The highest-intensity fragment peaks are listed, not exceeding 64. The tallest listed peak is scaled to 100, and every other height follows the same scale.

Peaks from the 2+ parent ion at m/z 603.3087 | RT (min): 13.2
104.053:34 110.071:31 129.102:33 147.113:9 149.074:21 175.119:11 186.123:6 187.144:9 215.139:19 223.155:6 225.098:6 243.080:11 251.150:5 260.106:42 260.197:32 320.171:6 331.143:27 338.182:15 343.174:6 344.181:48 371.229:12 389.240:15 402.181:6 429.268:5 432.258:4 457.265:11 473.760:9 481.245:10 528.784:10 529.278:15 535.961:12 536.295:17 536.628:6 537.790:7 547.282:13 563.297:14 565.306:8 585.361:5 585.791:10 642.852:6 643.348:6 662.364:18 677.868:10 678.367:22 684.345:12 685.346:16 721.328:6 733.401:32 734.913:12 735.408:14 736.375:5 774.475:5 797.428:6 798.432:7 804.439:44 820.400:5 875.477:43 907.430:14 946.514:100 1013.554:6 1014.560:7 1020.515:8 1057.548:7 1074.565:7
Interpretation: MQAAAAVMKER
Confidence: 0.99
Competing matches: none close
Modified residues: none; Elemental formula: C49H88N16O15S2; Error: -2.3 ppm; Intensity explained: 45%; Stretches of unproven order: K9-E10
Assignments: 104.053 M immonium | 175.119 y1 | 243.080 b2-NH3 | 260.106 b2 | 331.143 b3 | 402.181 b4 | 432.258 y3 | 473.760 y9 2+ | 528.784 y10-H2O 2+ | 529.278 y10-NH3 2+ | 537.790 y10 2+ | 563.297 y4 | 662.364 y5 | 733.401 y6 | 804.439 y7 | 875.477 y8 | 946.514 y9 | 1057.548 y10-NH3 | 1074.565 y10
Likely also present: LSHIANGVSKLHGEVSR/3 at m/z 602.00, with 338.182 b3 | 547.282 y5 | 684.345 y6 | 797.428 y7

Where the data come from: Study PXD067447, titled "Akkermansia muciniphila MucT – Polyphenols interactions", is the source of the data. Taxonomy: Akkermansia muciniphila ATCC BAA-835. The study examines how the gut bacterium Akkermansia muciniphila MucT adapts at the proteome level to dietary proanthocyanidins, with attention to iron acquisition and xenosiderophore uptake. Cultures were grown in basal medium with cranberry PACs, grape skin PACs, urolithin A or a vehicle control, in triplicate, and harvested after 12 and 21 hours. Experimental condition: strain: MucT (ATCC BAA-835); material: cells; medium: basal medium; treatment: vehicle control; time: 12 h. Proteins were digested with trypsin. Precursors were fragmented using HCD; instrument: Orbitrap Exploris 480.